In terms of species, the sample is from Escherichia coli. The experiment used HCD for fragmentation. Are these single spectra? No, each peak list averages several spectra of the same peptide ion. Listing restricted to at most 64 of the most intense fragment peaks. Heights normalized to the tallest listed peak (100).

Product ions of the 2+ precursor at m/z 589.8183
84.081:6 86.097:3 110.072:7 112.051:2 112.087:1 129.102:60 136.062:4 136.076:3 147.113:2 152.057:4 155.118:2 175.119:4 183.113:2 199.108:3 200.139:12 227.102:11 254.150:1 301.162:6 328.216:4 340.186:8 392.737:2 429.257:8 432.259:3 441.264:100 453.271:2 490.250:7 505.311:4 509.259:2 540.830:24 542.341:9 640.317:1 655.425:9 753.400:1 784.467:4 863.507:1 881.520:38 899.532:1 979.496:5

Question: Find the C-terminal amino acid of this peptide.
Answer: Arginine (R).

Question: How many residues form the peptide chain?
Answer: A total of 10 residues.

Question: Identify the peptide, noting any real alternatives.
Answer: AKPEIIKGS[Phospho]R 99%

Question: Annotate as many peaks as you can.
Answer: y1 175.119, y5 640.317, y6 753.400, y8 979.496, y8²⁺ 490.250, b2 200.139, y3-H3PO4 301.162, y4-H3PO4 429.257, y5-H3PO4 542.341, y6-H3PO4 655.425, y6-H3PO4²⁺ 328.216, y7-H3PO4 784.467, y7-H3PO4²⁺ 392.737, y8-H3PO4 881.520, y8-H3PO4²⁺ 441.264, y9-H3PO4²⁺ 505.311, b2-NH3 183.113, precursor-H3PO4²⁺ 540.830, int(PE-CO) 199.108, int(PE) 227.102, int(PEI) 340.186, int(PEII) 453.271, immonium K-NH3 84.081, immonium L/I 86.097, immonium R-NH3 112.087